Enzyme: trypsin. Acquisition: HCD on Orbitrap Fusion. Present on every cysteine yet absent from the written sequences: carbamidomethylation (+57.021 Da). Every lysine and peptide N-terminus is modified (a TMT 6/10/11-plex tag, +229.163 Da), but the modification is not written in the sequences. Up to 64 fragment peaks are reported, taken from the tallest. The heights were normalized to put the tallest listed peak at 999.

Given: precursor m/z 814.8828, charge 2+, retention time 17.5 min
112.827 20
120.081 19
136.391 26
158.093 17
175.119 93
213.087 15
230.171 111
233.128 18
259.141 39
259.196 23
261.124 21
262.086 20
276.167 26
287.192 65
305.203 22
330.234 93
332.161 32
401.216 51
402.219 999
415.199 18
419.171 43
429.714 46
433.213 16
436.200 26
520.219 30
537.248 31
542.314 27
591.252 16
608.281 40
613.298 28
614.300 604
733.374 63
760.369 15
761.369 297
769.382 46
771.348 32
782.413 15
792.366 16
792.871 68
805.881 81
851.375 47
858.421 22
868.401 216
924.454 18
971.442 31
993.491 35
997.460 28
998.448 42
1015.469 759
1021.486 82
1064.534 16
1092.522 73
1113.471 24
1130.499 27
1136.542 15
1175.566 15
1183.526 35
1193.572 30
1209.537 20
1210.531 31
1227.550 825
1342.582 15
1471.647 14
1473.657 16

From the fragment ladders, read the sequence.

Precursor record: m/z 814.8828 | charge 2+ | neutral mass 1627.751 Da.

y series, reading in from the C-terminus, initial value water plus a proton (19.018):
y1 175.119: +156.101 = R
y2 276.167: +101.048 = T
y3 436.200: +160.033 = C(+57.02)
y4 537.248: +101.048 = T
y5 608.281: +71.033 = A
y6 771.348: +163.067 = Y
y7 868.401: +97.053 = P
y8 1015.469: +147.068 = F
y9 1130.499: +115.030 = D
y10 1227.550: +97.051 = P
y11 1342.582: +115.032 = D
Going from the last y ion to the whole peptide (MH+): 286.18 = G with the terminal +229.16

Series: b; read from: N-terminus; start: a proton (1.007):
b1 287.192: +286.185 = G with the terminal +229.16
b2 402.219: +115.027 = D
b4 614.300: +212.081 = a gap consistent with D + P
b5 761.369: +147.069 = F
b6 858.421: +97.052 = P
b7 1021.486: +163.065 = Y
b8 1092.522: +71.036 = A
b9 1193.572: +101.050 = T
Whole peptide (MH+, less water) minus the last b ion: 417.18 = a gap, left open

Peptide matched to the spectrum: GDPDFPYATCTR, computed mass 1627.750 Da.

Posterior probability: 99%
Interpreted peaks:
- 120.081: imm F
- 158.093: y1-NH3
- 175.119: y1
- 213.087: int. DP
- 230.171: cleaved tag
- 233.128: int. PY-CO
- 259.141: y2-NH3
- 259.196: a1
- 261.124: int. PY
- 262.086: int. TC
- 276.167: y2
- 287.192: b1
- 332.161: int. PYA
- 402.219: b2
- 419.171: y3-NH3
- 433.213: int. PYAT
- 436.200: y3
- 520.219: y4-NH3
- 537.248: y4
- 591.252: y5-NH3
- 608.281: y5
- 614.300: b4
- 733.374: a5
- 761.369: b5
- 771.348: y6
- 805.881: p-H2O 2+
- 851.375: y7-NH3
- 858.421: b6
- 868.401: y7
- 993.491: a7
- 997.460: y8-H2O
- 998.448: y8-NH3
- 1015.469: y8
- 1021.486: b7
- 1064.534: a8
- 1092.522: b8
- 1113.471: y9-NH3
- 1130.499: y9
- 1175.566: b9-H2O
- 1193.572: b9
- 1209.537: y10-H2O
- 1210.531: y10-NH3
- 1227.550: y10
- 1342.582: y11